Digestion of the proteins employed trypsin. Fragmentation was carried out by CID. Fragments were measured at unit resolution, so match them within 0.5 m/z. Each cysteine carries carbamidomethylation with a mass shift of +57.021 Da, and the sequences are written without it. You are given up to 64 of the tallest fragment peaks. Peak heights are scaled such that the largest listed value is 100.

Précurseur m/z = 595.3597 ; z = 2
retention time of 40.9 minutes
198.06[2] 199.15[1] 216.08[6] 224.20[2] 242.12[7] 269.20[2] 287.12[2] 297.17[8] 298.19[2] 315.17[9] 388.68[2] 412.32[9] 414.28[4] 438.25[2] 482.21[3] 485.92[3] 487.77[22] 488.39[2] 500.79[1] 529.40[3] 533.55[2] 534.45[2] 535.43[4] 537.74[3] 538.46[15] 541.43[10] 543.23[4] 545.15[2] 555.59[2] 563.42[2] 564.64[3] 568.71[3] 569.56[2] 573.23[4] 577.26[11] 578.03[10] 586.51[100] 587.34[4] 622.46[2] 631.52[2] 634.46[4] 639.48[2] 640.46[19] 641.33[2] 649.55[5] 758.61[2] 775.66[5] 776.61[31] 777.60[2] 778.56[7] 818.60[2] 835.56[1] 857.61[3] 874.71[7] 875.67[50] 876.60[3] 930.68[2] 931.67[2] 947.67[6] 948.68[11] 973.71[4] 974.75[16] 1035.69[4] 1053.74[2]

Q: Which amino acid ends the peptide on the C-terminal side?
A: That is lysine (K).

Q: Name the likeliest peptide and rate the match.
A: NTVVK(+8)VEGISK(+8)
Probability correct: 0.99
Lower-ranked matches: none

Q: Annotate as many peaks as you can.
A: 586.51 (parent-H2O++); 875.67 (y8); 776.61 (y7); 487.77 (y9++); 640.46 (y6); 974.75 (y9); 538.46 (y10++); 948.68 (b9); 541.43 (y5); 315.17 (b3); 412.32 (y4); 297.17 (b3-H2O); 778.56 (b7); 242.12 (y2); 216.08 (b2); 649.55 (b6); 414.28 (b4); 1035.69 (b10); 857.61 (y8-H2O); 876.60 (y8 M+1); 758.61 (y7-H2O); 641.33 (y6 M+1); 777.60 (y7 M+1); 835.56 (b8)

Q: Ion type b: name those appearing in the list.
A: b2, b3, b4, b6, b7, b8, b9 and b10.

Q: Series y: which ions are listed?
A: y2, y4, y5, y6, y7, y8, y9 and y10.

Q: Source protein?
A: Large ribosomal subunit protein uL6 (rplF, A6QJ77), residues 128 to 138.

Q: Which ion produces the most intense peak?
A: The m/z 586.51 peak is parent-H2O++, meaning the whole peptide after loss of water.